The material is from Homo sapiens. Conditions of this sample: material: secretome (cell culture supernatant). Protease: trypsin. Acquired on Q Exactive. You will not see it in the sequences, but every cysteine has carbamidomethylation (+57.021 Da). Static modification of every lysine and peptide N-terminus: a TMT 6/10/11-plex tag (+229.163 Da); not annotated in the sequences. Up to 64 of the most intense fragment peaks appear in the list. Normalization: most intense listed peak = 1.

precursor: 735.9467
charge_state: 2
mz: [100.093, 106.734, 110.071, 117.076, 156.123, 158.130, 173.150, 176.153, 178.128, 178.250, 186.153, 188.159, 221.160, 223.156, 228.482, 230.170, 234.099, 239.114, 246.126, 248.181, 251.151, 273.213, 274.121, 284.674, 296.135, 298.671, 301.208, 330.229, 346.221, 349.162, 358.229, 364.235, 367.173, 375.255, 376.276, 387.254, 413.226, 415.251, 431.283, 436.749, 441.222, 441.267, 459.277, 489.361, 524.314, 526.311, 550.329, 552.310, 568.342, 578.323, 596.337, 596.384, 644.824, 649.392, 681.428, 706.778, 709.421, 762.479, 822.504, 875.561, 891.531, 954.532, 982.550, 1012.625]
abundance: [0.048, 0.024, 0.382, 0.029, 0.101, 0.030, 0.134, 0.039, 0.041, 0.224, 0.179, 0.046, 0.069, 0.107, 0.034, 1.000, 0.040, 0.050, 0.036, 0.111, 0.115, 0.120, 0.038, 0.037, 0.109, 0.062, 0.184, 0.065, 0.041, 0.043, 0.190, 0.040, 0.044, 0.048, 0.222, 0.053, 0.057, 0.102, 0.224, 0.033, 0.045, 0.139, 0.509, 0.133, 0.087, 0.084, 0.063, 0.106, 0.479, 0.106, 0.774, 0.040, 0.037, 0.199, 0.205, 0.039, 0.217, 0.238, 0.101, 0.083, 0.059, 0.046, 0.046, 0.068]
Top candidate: AGTHILCIK
Est. probability: 99%
Mods: only the fixed ones
Calculated mass: 1469.8794 Da
Bond coverage: 8 of 8
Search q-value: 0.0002
From protein: Pyruvate carboxylase, mitochondrial (PC, P11498)
Position in protein: 733-741
Taxon: Homo sapiens
Precursor neutral mass: 1469.879 Da
Peaks accounted for: 110.071: imm. H, 223.156: internal HI-CO, 230.170: whole tag, 239.114: internal TH, 246.126: internal LC-CO, 251.151: internal HI, 273.213: a1, 274.121: internal LC, 296.135: internal GTH, 298.671: b4++, 301.208: b1, 358.229: b2, 364.235: internal HIL, 376.276: y1, 431.283: a3, 441.267: b3-H2O, 459.277: b3, 489.361: y2, 568.342: a4, 578.323: b4-H2O, 596.337: b4, 649.392: y3, 681.428: a5, 709.421: b5, 762.479: y4, 822.504: b6, 875.561: y5, 1012.625: y6